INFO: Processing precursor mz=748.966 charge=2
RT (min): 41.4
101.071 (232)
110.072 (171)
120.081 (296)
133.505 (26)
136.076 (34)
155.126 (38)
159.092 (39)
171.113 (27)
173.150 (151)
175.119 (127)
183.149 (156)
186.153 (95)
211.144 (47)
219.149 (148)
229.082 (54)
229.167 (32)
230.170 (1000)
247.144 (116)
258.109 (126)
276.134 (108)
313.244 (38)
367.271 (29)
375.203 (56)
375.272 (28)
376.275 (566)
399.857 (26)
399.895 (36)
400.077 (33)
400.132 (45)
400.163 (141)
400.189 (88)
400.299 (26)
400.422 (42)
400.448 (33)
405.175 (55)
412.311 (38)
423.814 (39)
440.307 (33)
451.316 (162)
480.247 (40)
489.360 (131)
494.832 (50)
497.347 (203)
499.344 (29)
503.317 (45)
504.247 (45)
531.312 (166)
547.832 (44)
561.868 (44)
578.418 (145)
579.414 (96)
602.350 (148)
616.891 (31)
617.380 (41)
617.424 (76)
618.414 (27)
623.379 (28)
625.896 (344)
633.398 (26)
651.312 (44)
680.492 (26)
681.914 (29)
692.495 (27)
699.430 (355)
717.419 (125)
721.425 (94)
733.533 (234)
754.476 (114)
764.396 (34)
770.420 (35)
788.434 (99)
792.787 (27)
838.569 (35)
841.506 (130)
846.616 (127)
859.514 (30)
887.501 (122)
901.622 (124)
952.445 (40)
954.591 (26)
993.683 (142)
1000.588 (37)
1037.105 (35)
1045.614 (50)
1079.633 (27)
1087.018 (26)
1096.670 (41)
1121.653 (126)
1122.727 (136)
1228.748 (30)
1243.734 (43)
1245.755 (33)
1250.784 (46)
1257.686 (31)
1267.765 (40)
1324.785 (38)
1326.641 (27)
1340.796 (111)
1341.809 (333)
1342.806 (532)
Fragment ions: y1 (376.275); y2 (733.533); y3 (846.616); y4 (993.683); y4^2 (497.347); y5 (1122.727); y5^2 (561.868); y6 (1250.784); y6^2 (625.896); y7^2 (699.430); b2 (247.144); b3 (375.203); b4 (504.247); b5 (651.312); b6 (764.396); b7 (1121.653); y6-H2O^2 (616.891); y6-NH3^2 (617.380); a2 (219.149); int FQE (405.175); int FIK[+229.1629] (618.414); imm. Q (101.071); imm. F (120.081); whole tag (230.170)
Candidates, best first:
#1 VFQEFIK[+229.1629]K[+229.1629] (very strong, 99%)
Share of listed intensity explained: 44% | Bonds covered: 7 of 7 | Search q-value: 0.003 | Measured neutral mass: 1495.917 Da | Residues whose order the peaks leave open: none

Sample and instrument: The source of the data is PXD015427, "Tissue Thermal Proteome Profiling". Species of origin: Rattus norvegicus. Digestion of the proteins employed trypsin. Instrument and fragmentation method: Q Exactive, HCD.